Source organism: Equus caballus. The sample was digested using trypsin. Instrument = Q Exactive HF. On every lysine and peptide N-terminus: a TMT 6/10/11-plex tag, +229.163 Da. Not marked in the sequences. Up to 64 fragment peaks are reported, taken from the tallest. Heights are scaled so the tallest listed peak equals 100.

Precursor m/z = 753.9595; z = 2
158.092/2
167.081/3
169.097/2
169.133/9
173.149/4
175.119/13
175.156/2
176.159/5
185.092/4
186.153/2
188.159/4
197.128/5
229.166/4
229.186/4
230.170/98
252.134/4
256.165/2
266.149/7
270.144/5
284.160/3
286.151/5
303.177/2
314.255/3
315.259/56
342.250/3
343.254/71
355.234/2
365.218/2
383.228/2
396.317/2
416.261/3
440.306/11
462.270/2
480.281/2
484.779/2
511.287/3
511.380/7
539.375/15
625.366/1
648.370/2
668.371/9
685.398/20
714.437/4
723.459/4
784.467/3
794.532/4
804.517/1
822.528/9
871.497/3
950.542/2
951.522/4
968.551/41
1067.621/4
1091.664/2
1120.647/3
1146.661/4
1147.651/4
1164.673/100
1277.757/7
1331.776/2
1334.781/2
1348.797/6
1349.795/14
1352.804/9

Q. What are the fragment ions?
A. 175.12 -> y1 +R, 303.18 -> y2 +Q, 416.26 -> y3 +I, 685.40 -> y6 +PAT, 784.47 -> y7 +V, 871.50 -> y8 +S, 968.55 -> y9 +P, 484.78 -> y9 2+, 1067.62 -> y10 +V, 1164.67 -> y11 +P, 343.25 -> b1 +L, 440.31 -> b2 +P, 539.38 -> b3 +V, 723.46 -> b5 +PS, 822.53 -> b6 +V, 1091.66 -> b9 +PAT, 158.09 -> y1-NH3, 286.15 -> y2-NH3, 668.37 -> y6-NH3, 950.54 -> y9-H2O, 951.52 -> y9-NH3, 1146.66 -> y11-H2O, 1147.65 -> y11-NH3, 804.52 -> b6-H2O, 315.26 -> a1, 511.38 -> a3, 794.53 -> a6, 167.08 -> int PS-H2O, 169.10 -> int PA, 169.13 -> int PV-CO, 185.09 -> int PS, 197.13 -> int PV, 252.13 -> int PAT-H2O, 266.15 -> int VPS-H2O, 270.14 -> int PAT, 284.16 -> int VPS, 383.23 -> int VPSV, 480.28 -> int PVPSV, 511.29 -> int PATIQ, 230.17 -> cleaved tag

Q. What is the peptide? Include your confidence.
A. LPVPSVPATIQR, 0.99

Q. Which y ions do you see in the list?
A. y1, y2, y3, y6, y7, y8, y9, y10 and y11.

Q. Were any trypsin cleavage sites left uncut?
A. There are none.

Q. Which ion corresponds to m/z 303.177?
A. m/z 303.177 represents y2, namely the last 2 residues (QR), charge 1+.

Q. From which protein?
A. Carnitine O-palmitoyltransferase 1, muscle isoform (CPT1B, F6S972), residues 297 to 308.